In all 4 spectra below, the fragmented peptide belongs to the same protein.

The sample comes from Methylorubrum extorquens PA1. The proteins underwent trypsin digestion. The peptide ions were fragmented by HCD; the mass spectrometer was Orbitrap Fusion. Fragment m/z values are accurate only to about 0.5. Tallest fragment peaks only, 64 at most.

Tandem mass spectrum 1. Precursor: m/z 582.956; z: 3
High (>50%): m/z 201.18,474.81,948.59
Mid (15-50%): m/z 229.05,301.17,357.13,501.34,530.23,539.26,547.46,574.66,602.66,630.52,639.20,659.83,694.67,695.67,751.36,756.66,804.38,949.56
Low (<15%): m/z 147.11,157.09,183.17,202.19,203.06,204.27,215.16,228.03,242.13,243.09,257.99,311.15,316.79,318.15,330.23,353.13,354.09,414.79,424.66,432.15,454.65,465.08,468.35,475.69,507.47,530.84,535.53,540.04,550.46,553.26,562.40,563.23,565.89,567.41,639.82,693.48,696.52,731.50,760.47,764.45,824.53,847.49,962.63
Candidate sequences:
  VEQLEAEPSAMMQKR, almost certain
Fragment matches: 157.09 -> y1-H2O+ | 201.18 -> a2+ | 229.05 -> b2+ | 316.79 -> y8+++ | 357.13 -> b3+ | 474.81 -> y8++ | 539.26 -> y9++ | 562.40 -> y4+ | 574.66 -> y10++ | 639.20 -> y11++ | 693.48 -> y5+ | 695.67 -> y12++ | 764.45 -> y6+ | 824.53 -> y14++ | 948.59 -> y8+ | 949.56 -> y8+ isotope

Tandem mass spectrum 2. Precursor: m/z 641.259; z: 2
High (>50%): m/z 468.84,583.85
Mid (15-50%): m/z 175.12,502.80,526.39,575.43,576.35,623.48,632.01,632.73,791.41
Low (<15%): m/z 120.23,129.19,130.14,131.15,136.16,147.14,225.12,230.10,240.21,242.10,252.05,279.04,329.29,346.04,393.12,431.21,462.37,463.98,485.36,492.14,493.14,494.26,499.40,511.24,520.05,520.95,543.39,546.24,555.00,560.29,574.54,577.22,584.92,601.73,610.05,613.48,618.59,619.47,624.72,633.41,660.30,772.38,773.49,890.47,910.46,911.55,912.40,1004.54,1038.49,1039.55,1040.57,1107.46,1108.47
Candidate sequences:
  DDDFGGGDRGDR, almost certain
Fragment matches: 120.23 -> imm(F) | 175.12 -> y1+ | 346.04 -> b3+ | 468.84 -> y9++ | 485.36 -> y4-H2O+ | 493.14 -> b4+ | 526.39 -> y10++ | 583.85 -> y11++ | 772.38 -> y8-NH3+ | 773.49 -> y8-NH3+ isotope | 1107.46 -> b11+ | 1108.47 -> b11+ isotope

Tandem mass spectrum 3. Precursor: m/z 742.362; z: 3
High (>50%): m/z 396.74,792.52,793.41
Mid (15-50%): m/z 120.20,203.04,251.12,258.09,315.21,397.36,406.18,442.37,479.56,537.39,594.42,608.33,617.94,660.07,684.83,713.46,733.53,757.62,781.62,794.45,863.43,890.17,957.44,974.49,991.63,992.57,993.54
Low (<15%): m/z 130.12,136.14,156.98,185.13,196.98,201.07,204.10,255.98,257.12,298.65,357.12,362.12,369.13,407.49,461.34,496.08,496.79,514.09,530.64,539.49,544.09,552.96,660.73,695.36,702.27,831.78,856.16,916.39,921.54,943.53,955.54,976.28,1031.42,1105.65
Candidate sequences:
  FMTVRVEQLEAEPSAMMQK, almost certain
Fragment matches: 120.20 -> imm(F) | 251.12 -> a2+ | 396.74 -> y7++ | 406.18 -> y3+ | 461.34 -> b4-H2O+ or y8++ | 537.39 -> y4+ | 544.09 -> b9-H2O++ | 608.33 -> y5+ | 695.36 -> y6+ | 792.52 -> y7+ | 793.41 -> y7+ isotope | 863.43 -> b7+ | 921.54 -> y8+ | 976.28 -> b17++ | 991.63 -> b8+ | 992.57 -> y9+ | 993.54 -> y9+ isotope

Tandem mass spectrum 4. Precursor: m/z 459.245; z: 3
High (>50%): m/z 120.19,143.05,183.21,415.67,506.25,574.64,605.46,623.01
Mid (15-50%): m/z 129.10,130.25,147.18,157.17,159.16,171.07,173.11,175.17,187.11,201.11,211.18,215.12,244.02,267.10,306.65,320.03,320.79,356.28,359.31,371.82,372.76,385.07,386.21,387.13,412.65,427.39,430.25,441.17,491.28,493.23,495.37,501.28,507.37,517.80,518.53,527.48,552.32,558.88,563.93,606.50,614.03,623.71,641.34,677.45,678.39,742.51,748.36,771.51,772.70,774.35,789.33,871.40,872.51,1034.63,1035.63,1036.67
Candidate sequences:
  MPLYEHVFLAR, almost certain
Fragment matches: 120.19 -> imm(F) | 157.17 -> y1-H2O+ | 175.17 -> y1+ | 201.11 -> a2+ | 211.18 -> b2-H2O+ | 359.31 -> y3+ | 371.82 -> y6++ | 386.21 -> b6++ | 415.67 -> y10+++ | 506.25 -> y4+ | 517.80 -> y8++ | 574.64 -> y9++ | 605.46 -> y5+ | 614.03 -> y10-H2O++ | 623.01 -> y10++ | 742.51 -> y6+ | 771.51 -> b6+ | 772.70 -> b6+ isotope | 871.40 -> y7+ | 1034.63 -> y8+ | 1035.63 -> y8+ isotope

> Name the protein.
Small ribosomal subunit protein bS6 (rpsF, A9W8G4).

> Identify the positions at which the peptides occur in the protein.
MPLYEHVFLAR (1-11), FMTVRVEQLEAEPSAMMQK (88-106), VEQLEAEPSAMMQKR (93-107), DDDFGGGDRGDR (125-136).

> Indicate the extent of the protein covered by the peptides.
28%, that is 43 of 151 residues.